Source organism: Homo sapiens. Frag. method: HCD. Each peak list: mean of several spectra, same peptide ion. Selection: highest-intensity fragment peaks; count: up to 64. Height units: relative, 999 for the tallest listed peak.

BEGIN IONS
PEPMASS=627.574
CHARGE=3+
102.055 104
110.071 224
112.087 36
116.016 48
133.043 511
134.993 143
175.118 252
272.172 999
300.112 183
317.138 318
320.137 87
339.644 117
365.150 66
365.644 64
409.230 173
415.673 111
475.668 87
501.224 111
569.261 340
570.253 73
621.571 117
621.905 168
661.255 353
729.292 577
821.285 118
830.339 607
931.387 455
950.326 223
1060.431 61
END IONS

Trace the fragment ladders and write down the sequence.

In neutral form, the 3+ precursor at m/z 627.574 has a mass of 1879.700 Da.

y series, C-terminal end first, starting from the mass of water plus a proton (19.018):
y1 175.118: +156.100 = R
y2 272.172: +97.054 = P
y3 409.230: +137.058 = H
y ion 569.261: +160.031 = a gap that may be C + G (this step gives no order)
y ion 729.292: +160.031 = a gap that may be C + G (this step gives no order)
y ion 830.339: +101.047 = T
y ion 931.387: +101.048 = T
y ion 1060.431: +129.044 = E
From: last y ion; to: whole peptide (MH+); difference: 820.28 = residues not identified by this step

b ladder as read from the N-terminus, with a proton (1.007) as the base:
b ion 317.138: +316.131 = residues not identified by this step
b ion 501.224: +184.086 = a gap that may be P + S (this step gives no order)
b ion 661.255: +160.031 = a gap that may be C + G (this step gives no order)
b ion 821.285: +160.030 = a gap that may be C + G (this step gives no order)
b ion 950.326: +129.041 = E

Partial sequence: (316.131 Da)(184.086 Da)(160.031 Da)(160.030 Da)ETT(160.031 Da)(160.031 Da)HPR.

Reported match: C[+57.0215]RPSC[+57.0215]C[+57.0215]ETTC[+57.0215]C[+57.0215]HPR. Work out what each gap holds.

Gap 316.131 -> C[+57.0215]R (316.132)
Gap 184.086 -> PS (184.085)
Gap 160.031 -> C[+57.0215] (160.031)
Gap 160.030 -> C[+57.0215] (160.031)
Gap 160.031 -> C[+57.0215] (160.031)
Gap 160.031 -> C[+57.0215] (160.031)
The peptide's calculated mass is 1879.700 Da.

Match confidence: very strong, 99%
Interpreted peaks:
272.17 → y2
830.34 → y6
729.29 → y5
133.04 → a1
931.39 → y7
661.26 → b5
569.26 → y4
317.14 → b2
175.12 → y1
110.07 → immonium H
950.33 → b7
300.11 → b2-NH3
409.23 → y3
621.91 → precursor-H2O^3+i
821.29 → b6
621.57 → precursor-H2O^3
501.22 → b4
415.67 → y6^2
102.06 → immonium E
475.67 → b7^2
365.15 → y5^2
1060.43 → y8
112.09 → immonium R-NH3